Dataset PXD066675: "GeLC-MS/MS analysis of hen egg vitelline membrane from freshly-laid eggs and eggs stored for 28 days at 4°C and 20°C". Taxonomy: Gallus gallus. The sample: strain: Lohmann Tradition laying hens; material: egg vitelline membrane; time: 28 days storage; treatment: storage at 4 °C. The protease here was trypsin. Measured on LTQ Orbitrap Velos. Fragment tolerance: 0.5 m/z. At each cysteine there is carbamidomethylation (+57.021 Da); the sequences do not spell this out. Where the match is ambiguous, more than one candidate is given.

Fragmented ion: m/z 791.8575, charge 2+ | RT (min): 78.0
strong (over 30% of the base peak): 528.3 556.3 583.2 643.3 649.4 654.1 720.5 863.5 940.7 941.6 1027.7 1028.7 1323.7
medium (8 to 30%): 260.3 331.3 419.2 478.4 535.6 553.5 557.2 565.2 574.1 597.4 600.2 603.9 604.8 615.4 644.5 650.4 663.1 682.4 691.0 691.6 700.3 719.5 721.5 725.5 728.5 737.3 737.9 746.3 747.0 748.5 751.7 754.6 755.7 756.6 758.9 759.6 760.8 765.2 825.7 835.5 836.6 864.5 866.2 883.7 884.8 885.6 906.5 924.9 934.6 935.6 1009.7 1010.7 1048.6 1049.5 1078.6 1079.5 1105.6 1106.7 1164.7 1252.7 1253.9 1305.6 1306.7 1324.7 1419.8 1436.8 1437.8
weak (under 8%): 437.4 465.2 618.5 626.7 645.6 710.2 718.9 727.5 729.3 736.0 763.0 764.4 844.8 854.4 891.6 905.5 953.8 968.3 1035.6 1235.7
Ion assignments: 260.3 y2; 331.3 y3; 478.4 y4; 535.6 y5; 649.4 y6; 720.5 y7; 883.7 y8; 940.7 y9; 1027.7 y10; 1164.7 y11; 583.2 y11++; 1324.7 y12; 663.1 y12++; 419.2 b3; 556.3 b4; 643.3 b5; 700.3 b6; 863.5 b7; 934.6 b8; 1048.6 b9; 1105.6 b10; 1252.7 b11; 1323.7 b12; 1436.8 b13; 718.9 b13++; 1009.7 y10-H2O; 727.5 y13-H2O++; 682.4 b6-H2O; 1235.7 b11-NH3; 1305.6 b12-H2O; 1306.7 b12-NH3; 1419.8 b13-NH3; 528.3 a4; 615.4 a5; 835.5 a7; 557.2 b4 iso1; 644.5 b5 iso1; 650.4 y6 iso1; 721.5 y7 iso1; 864.5 b7 iso1; 884.8 y8 iso1; 935.6 b8 iso1; 941.6 y9 iso1; 1028.7 y10 iso1; 1049.5 b9 iso1; 1106.7 b10 iso1; 1253.9 b11 iso1; 1437.8 b13 iso1
Best hit: [Gln->pyro-Glu]-QFCHSGYANGFALK
Confidence in the match: 99%
Other candidates: none close
Modifications: cyclisation to pyroglutamate on the N-terminus | Elemental formula: C72H99N19O20S | Precursor mass error: -1.9 ppm | Backbone bonds with an ion: 12 of 13 | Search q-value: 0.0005 | Neutral mass: 1581.700 Da